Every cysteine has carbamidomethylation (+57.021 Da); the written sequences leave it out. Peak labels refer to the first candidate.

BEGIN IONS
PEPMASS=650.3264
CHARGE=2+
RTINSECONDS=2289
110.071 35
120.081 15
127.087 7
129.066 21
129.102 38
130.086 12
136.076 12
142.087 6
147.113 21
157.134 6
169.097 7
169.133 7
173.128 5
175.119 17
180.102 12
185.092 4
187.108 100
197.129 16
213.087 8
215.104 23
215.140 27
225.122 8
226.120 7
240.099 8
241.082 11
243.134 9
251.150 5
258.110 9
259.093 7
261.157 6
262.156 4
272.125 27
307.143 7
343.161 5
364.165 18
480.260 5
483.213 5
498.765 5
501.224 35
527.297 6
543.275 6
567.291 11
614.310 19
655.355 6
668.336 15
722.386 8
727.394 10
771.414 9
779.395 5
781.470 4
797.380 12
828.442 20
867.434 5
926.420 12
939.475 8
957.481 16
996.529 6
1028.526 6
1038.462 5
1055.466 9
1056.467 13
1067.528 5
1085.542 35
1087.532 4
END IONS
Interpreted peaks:
| m/z | ion |
|---|---|
| 147.113 | y1 |
| 307.143 | y2 |
| 364.165 | y3 |
| 501.224 | y4 |
| 614.310 | y5 |
| 727.394 | y6 |
| 828.442 | y7 |
| 957.481 | y8 |
| 1028.526 | y9 |
| 1085.542 | y10 |
| 543.275 | y10^2 |
| 215.104 | b2 |
| 272.125 | b3 |
| 343.161 | b4 |
| 129.102 | y1-18 |
| 130.086 | y1-17 |
| 483.213 | y4-18 |
| 939.475 | y8-18 |
| 1067.528 | y10-18 |
| 187.108 | a2 |
| 129.066 | internal-GA |
| 197.129 | internal-TL-18 |
| 215.140 | internal-TL |
| 240.099 | internal-GAE-18 |
| 251.150 | internal-LH |
| 258.110 | internal-GAE |
| 110.071 | imm(H) |
Peptide call: DVGAETLLHGCK, 90%
Elemental formula: C54H90N16O19S
Monoisotopic mass: 1298.6289 Da
Error: +7.2 ppm
Backbone bonds with an ion: 10 of 11
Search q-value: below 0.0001
Species: Oryctolagus cuniculus
Probable co-eluting peptide: ELEEETSAFSR, 2+, precursor 649.30. Ions: y1 175.119, b2 243.134, y4 480.260, y5 567.291, y6 668.336, y7 797.380, y8 926.420, y9 1055.466

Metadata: The analysed material came from Oryctolagus cuniculus. Recorded for this sample: material: brain-derived extracellular vesicles. For digestion, trypsin was used. The measurements were made on Orbitrap Exploris 240.